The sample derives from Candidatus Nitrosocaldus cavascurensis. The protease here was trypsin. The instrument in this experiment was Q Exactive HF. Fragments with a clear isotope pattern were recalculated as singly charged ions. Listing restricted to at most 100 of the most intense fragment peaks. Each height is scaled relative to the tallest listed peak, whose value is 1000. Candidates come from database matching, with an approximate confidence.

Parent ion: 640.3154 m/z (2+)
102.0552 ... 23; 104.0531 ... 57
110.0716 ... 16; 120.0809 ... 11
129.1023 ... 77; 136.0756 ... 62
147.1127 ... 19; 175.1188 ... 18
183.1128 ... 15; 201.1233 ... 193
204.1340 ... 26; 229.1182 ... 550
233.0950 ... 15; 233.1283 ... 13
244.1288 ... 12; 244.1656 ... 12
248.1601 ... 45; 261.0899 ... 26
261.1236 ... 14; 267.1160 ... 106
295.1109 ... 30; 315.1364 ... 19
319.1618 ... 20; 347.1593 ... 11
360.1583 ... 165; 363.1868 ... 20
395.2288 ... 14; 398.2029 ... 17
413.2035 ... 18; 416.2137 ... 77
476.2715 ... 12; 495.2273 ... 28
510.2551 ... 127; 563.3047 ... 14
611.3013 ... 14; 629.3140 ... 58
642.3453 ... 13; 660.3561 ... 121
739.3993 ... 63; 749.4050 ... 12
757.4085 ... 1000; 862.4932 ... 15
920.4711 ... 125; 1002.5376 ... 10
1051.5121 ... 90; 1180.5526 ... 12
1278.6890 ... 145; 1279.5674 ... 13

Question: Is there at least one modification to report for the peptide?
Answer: No.

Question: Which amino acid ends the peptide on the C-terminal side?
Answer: That is lysine (K).

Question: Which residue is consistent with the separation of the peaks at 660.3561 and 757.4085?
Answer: A gap of 97.0524 fits proline (P), residue mass 97.0528.

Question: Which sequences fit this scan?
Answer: VEMYPPSLDTK (prob. 0.99)

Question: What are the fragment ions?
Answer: 147.1127 is y1; 248.1601 is y2; 363.1868 is y3; 476.2715 is y4; 563.3047 is y5; 660.3561 is y6; 757.4085 is y7; 920.4711 is y8; 1051.5121 is y9; 1180.5526 is y10; 229.1182 is b2; 360.1583 is b3; 129.1023 is y1-H2O; 642.3453 is y6-H2O; 739.3993 is y7-H2O; 201.1233 is a2; 233.0950 is int(EM-CO); 233.1283 is int(YP-CO); 261.0899 is int(EM); 261.1236 is int(YP); 267.1160 is int(MY-CO); 295.1109 is int(MY); 395.2288 is int(PPSL); 413.2035 is int(PSLD); 510.2551 is int(PPSLD); 611.3013 is int(PPSLDT); 102.0552 is imm(E); 104.0531 is imm(M); 136.0756 is imm(Y)